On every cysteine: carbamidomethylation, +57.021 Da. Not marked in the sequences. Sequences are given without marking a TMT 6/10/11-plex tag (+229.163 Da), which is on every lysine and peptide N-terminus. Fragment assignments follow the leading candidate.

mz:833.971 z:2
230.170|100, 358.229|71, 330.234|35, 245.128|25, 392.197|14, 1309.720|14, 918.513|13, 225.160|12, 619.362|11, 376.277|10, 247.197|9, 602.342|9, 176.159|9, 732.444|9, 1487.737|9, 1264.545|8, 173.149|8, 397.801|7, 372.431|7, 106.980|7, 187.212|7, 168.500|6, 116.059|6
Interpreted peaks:
376.277 → y1
619.362 → y3
732.444 → y4
918.513 → y5
1309.720 → y8
358.229 → b1
602.342 → b3
330.234 → a1
245.128 → int(PF)
392.197 → int(PFF)
230.170 → whole tag
Matches:
1. QPFFWLENK (0.99)
Mods: only the fixed ones
Intensity explained: 76%
Cleavages seen: 6 of 8
Species: Homo sapiens
Order not shown by the fragments: P2-F3, E7-N8

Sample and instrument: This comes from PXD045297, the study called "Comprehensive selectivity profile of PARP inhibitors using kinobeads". Sampled organism(s): Homo sapiens. Proteins were digested with trypsin.